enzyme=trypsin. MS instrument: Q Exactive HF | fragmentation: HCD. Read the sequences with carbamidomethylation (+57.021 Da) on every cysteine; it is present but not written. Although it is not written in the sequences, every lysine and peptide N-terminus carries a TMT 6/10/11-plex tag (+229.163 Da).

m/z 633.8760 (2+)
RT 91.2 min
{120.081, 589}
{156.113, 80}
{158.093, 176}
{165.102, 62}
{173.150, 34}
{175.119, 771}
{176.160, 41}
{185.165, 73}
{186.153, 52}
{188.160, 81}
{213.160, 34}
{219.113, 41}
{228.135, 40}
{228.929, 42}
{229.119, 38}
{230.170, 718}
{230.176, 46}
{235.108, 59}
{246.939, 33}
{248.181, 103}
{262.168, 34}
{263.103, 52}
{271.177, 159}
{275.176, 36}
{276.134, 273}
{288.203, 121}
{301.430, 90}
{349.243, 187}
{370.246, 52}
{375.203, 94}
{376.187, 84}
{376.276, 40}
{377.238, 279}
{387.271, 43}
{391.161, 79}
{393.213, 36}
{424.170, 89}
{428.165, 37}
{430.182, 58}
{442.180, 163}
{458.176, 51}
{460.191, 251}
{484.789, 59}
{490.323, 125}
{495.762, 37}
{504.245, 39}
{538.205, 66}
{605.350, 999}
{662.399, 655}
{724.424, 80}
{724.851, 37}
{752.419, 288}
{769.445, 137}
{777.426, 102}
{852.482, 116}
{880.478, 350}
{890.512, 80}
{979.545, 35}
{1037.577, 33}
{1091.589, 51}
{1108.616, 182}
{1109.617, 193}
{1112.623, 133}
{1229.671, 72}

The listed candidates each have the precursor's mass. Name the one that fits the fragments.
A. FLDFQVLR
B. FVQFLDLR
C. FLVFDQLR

(A)

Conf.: secure, 99%
Labelled peaks: [(175.119, "y1"), (288.203, "y2"), (387.271, "y3"), (662.399, "y5"), (777.426, "y6"), (890.512, "y7"), (377.238, "b1"), (490.323, "b2"), (605.350, "b3"), (752.419, "b4"), (880.478, "b5"), (979.545, "b6"), (158.093, "y1-NH3"), (271.177, "y2-NH3"), (370.246, "y3-NH3"), (349.243, "a1"), (724.424, "a4"), (852.482, "a5"), (185.165, "int VL-CO"), (213.160, "int VL"), (228.135, "int QV"), (229.119, "int LD"), (235.108, "int DF-CO"), (263.103, "int DF"), (276.134, "int FQ"), (375.203, "int FQV"), (376.187, "int LDF"), (391.161, "int DFQ"), (504.245, "int LDFQ"), (120.081, "imm. F"), (230.170, "cleaved tag")]